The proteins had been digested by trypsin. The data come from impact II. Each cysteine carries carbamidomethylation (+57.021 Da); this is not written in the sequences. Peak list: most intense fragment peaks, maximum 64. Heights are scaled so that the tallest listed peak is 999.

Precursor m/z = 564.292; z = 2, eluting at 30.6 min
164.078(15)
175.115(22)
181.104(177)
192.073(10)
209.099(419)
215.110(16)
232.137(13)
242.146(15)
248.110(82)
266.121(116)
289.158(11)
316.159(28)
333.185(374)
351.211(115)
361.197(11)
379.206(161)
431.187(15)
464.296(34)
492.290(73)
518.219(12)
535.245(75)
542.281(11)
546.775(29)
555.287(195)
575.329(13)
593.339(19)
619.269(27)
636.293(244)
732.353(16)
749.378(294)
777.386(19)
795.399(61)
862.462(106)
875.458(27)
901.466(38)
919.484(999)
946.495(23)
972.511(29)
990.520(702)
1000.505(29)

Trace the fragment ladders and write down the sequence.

In neutral form, the 2+ precursor at m/z 564.292 has a mass of 1126.569 Da.

Stepping through the y ions from the C-terminus, beginning from water plus a proton (19.018):
y2 232.137: +213.119 = a gap, perhaps G + R, or N + V
y3 333.185: +101.048 = T
y5 535.245: +202.060 = a gap, perhaps A + M, or D + S
y6 636.293: +101.048 = T
y7 749.378: +113.085 = L/I
y8 862.462: +113.084 = L/I
y9 919.484: +57.022 = G
y10 990.520: +71.036 = A
From the final y ion to the whole peptide (MH+): 137.06 = H

b ladder as read from the N-terminus, with a proton (1.007) as the base:
b2 209.099: +208.092 = a gap, perhaps A + H
b3 266.121: +57.022 = G
b4 379.206: +113.085 = L/I
b5 492.290: +113.084 = L/I
b6 593.339: +101.049 = T
b8 795.399: +202.060 = a gap, perhaps A + M, or D + S
The last b ion falls 314.17 short of MH+ minus water, which corresponds to a gap, perhaps K + W

So far the sequence reads HAGLLT(202.060 Da)T(213.119 Da), with masses in place of the unread parts. Each L may be isoleucine.

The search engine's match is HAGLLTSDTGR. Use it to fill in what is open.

- SD: calculated 202.059, observed 202.060
- GR: calculated 213.123, observed 213.119
Its calculated mass is 1126.573 Da, and the precursor gives 1126.569.

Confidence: confident, 99%
Interpreted peaks: 209.099 (b2), 215.110 (y2-NH3), 232.137 (y2), 248.110 (b3-H2O), 266.121 (b3), 316.159 (y3-NH3), 333.185 (y3), 351.211 (a4), 361.197 (b4-H2O), 379.206 (b4), 431.187 (y4-NH3), 464.296 (a5), 492.290 (b5), 518.219 (y5-NH3), 535.245 (y5), 555.287 (prec-H2O(2+)), 575.329 (b6-H2O), 593.339 (b6), 619.269 (y6-NH3), 636.293 (y6), 732.353 (y7-NH3), 749.378 (y7), 777.386 (b8-H2O), 795.399 (b8), 862.462 (y8), 901.466 (y9-H2O), 919.484 (y9), 972.511 (y10-H2O), 990.520 (y10)